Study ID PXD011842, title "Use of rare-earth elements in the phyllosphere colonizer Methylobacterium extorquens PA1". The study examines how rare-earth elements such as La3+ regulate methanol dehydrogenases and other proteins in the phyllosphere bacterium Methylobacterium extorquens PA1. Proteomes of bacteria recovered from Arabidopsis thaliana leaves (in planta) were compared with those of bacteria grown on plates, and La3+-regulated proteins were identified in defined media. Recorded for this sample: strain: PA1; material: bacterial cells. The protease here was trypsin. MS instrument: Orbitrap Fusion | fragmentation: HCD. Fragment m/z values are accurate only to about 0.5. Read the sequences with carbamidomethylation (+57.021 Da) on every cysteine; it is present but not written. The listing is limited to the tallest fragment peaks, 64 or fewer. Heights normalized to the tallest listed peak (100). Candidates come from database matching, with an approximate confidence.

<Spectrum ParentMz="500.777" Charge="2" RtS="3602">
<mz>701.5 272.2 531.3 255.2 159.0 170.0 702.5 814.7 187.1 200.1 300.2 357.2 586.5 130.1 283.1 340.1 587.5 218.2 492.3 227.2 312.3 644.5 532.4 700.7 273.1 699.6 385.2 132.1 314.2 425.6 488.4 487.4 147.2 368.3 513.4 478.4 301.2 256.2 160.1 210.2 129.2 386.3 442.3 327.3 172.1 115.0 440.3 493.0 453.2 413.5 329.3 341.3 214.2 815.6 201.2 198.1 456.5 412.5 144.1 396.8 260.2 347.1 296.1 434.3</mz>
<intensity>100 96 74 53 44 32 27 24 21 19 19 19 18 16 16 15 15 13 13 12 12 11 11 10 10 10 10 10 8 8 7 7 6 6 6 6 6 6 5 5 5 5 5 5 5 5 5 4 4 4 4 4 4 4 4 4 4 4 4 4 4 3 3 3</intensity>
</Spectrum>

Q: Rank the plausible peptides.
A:
#1 WLGLPSEAK: almost certain, 99%

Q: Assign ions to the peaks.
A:
  701.5 y7
  272.2 a2
  531.3 y5
  702.5 y7 M+1
  814.7 y8
  200.1 y2-H2O
  300.2 b2
  357.2 b3
  130.1 y1-NH3
  218.2 y2
  644.5 y6
  532.4 y5 M+1
  147.2 y1
  513.4 y5-H2O
  129.2 y1-H2O
  815.6 y8 M+1
  434.3 y4

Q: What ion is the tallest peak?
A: At m/z 701.5: y7, corresponding to the last 7 residues (GLPSEAK), charge 1+.